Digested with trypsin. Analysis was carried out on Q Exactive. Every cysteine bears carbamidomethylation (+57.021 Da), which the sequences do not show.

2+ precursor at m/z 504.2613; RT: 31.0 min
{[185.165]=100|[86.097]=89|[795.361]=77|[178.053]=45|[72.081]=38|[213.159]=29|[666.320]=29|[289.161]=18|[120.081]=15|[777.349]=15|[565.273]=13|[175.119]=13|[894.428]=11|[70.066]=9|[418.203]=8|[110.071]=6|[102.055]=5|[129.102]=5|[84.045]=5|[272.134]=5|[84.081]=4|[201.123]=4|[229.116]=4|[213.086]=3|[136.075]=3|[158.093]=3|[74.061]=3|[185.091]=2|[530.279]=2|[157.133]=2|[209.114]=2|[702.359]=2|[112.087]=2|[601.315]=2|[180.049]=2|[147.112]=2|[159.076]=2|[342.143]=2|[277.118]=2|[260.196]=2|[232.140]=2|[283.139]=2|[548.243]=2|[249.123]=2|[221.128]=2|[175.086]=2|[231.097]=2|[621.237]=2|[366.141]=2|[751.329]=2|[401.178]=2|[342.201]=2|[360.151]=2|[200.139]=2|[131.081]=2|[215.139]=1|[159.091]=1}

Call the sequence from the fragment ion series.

The uncharged mass of the precursor at m/z 504.2613 (2+) is 1006.508 Da.

Take water plus a proton (19.018) as the start and read the y series from the C-terminus:
y1 175.119: +156.101 = R
y2 289.161: +114.042 = N
y3 418.203: +129.042 = E
y4 565.273: +147.070 = F
y5 666.320: +101.047 = T
y6 795.361: +129.041 = E
y7 894.428: +99.067 = V
Gap between the last y ion and the whole peptide (MH+): 113.09 = L/I

b-ion series, N-terminus onward, starting at 1.007 (a proton):
b2 213.159: +212.152 = a gap (could be L/I + V, in either order)
b3 342.201: +129.042 = E

The match is the peptide LVETFENR. Its calculated mass is 1006.508 Da. Telling L from I takes more than these masses.

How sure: 0.99
Peak identities: imm(V) (72.081); imm(T) (74.061); imm(E-H2O) (84.045); imm(L/I) (86.097); imm(E) (102.055); imm(R-NH3) (112.087); imm(F) (120.081); y1-NH3 (158.093); y1 (175.119); a2 (185.165); int. VE-CO (201.123); int. ET-H2O (213.086); b2 (213.159); int. TF-CO (221.128); int. VE (229.116); int. ET (231.097); int. TF (249.123); y2-NH3 (272.134); int. FE (277.118); y4++ (283.139); y2 (289.161); b3 (342.201); y3-NH3 (401.178); y3 (418.203); y4-NH3 (548.243); y4 (565.273); y5 (666.320); y6-H2O (777.349); y6 (795.361); y7 (894.428)